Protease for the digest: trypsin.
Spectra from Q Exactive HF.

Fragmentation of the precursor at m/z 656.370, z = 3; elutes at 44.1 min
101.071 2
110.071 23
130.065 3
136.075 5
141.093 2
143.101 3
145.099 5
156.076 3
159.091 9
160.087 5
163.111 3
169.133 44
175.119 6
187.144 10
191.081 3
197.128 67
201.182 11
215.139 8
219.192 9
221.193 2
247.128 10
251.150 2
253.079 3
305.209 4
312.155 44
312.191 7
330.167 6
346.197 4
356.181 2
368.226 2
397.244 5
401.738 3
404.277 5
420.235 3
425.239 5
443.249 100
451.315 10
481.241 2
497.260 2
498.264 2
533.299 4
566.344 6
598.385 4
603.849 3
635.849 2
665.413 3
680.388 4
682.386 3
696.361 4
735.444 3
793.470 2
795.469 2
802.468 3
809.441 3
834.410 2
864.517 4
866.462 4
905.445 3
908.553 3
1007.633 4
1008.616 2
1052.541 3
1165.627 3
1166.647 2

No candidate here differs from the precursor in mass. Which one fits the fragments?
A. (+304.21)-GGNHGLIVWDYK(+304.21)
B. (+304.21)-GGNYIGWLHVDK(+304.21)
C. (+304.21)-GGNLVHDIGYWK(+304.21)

(B)

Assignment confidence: almost certain
Matched peaks:
- H immonium, 110.071
- y1, 451.315
- W immonium, 159.091
- y2, 566.344
- Y immonium, 136.075
- b6, 866.462
- tag ion, 305.209
- b4, 696.361
- b3, 533.299
- b5, 809.441
- y4^2+, 401.738
- y3, 665.413
- y4, 802.468
- b7, 1052.541
- b8, 1165.627